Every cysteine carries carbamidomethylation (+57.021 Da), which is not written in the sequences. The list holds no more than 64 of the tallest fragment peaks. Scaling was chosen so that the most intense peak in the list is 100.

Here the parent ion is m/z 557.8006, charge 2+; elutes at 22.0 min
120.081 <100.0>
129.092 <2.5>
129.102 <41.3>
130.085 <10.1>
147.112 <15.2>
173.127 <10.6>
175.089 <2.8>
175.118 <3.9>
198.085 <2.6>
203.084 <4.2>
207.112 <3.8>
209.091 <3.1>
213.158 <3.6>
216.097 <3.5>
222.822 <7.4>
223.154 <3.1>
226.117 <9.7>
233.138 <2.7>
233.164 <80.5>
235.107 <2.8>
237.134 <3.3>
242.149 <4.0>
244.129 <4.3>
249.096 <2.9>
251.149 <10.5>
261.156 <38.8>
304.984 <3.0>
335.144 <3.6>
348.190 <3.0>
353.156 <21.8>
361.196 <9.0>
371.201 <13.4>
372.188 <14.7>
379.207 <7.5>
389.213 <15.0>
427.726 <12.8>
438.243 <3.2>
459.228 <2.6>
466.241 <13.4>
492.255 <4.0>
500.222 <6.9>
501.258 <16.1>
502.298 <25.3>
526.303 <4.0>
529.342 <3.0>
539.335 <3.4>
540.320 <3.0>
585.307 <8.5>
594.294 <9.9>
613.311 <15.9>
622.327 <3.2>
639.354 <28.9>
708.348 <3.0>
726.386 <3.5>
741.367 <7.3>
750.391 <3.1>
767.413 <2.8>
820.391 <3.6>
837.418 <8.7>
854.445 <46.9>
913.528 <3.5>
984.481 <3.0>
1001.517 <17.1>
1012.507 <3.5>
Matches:
1. IFSQHLQNK	99%
Formula: C50H79N15O14
Calculated mass: 1113.5931 Da
Mass error: -5.8 ppm
Share of listed intensity explained: 84%
Bonds covered: 8 of 8
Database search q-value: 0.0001
Source protein: Presequence protease, mitochondrial (Pitrm1, Q8K411)
Organism: Mus musculus
Peak labels:
- imm F, 120.081
- y1-H2O, 129.102
- y1-NH3, 130.085
- y1, 147.112
- int(SQ-H2O), 198.085
- int(FS-CO), 207.112
- int(SQ), 216.097
- int(HL-CO), 223.154
- a2, 233.164
- int(FS), 235.107
- int(LQ), 242.149
- y2-NH3, 244.129
- int(HL), 251.149
- b2, 261.156
- int(SQH-H2O), 335.144
- b3, 348.190
- int(SQH), 353.156
- y3-H2O, 371.201
- y3-NH3, 372.188
- int(QHL), 379.207
- y3, 389.213
- b7²⁺, 427.726
- b4-NH3, 459.228
- int(SQHL), 466.241
- y8-H2O²⁺, 492.255
- int(FSQH), 500.222
- y8²⁺, 501.258
- y4, 502.298
- a5, 585.307
- b5, 613.311
- y5-NH3, 622.327
- y5, 639.354
- b6, 726.386
- y6-NH3, 750.391
- y6, 767.413
- b7-NH3, 837.418
- b7, 854.445
- y8-NH3, 984.481
- y8, 1001.517

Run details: The biological material was derived from Mus musculus. Protein cleavage by trypsin. For these measurements the instrument was Q Exactive HF and fragmentation was done by HCD.